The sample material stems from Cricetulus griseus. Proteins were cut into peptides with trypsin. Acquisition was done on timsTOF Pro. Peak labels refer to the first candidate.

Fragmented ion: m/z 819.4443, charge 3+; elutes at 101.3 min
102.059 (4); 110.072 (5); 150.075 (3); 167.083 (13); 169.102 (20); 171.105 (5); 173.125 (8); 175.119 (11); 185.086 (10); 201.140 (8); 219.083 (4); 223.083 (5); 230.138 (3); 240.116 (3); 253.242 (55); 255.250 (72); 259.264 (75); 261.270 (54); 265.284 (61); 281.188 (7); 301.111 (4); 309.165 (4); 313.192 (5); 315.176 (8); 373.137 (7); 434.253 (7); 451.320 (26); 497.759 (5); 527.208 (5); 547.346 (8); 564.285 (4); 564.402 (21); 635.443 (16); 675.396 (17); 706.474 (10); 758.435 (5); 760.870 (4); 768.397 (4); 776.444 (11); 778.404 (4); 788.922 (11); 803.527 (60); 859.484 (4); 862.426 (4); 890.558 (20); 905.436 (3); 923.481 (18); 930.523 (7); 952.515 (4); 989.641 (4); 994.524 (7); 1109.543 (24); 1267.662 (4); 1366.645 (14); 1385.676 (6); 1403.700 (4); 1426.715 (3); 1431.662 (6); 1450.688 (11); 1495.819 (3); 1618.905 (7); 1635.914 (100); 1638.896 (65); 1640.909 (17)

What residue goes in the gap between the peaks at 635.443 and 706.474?
Peak-to-peak difference 71.031; matches alanine (A), residue mass 71.037.

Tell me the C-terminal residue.
That is lysine (K).

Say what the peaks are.
451.320 -> y1, 564.402 -> y2, 635.443 -> y3, 706.474 -> y4, 803.527 -> y5, 890.558 -> y6, 989.641 -> y7, 434.253 -> b1, 547.346 -> b2, 675.396 -> b3, 776.444 -> b4, 923.481 -> b5, 994.524 -> b6, 1109.543 -> b7, 1366.645 -> b9, 758.435 -> b4-H2O, 859.484 -> b5-CH4SO, 930.523 -> b6-CH4SO, 1403.700 -> b10-CH4SO, 373.137 -> int. DQE

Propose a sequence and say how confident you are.
[TMTpro]-ELQTM[Oxidation]ADQETVSPAAIK[TMTpro] [high]

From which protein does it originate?
Pyrroline-5-carboxylate reductase (H671_7g18352, A0A061I186), residues 359 to 375; the same sequence is also encoded elsewhere (other genes: 1).

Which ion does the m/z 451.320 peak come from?
It is y1 at m/z 451.320: the last residue (K), charge 1+.

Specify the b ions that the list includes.
b1, b2, b3, b4, b5, b6, b7 and b9.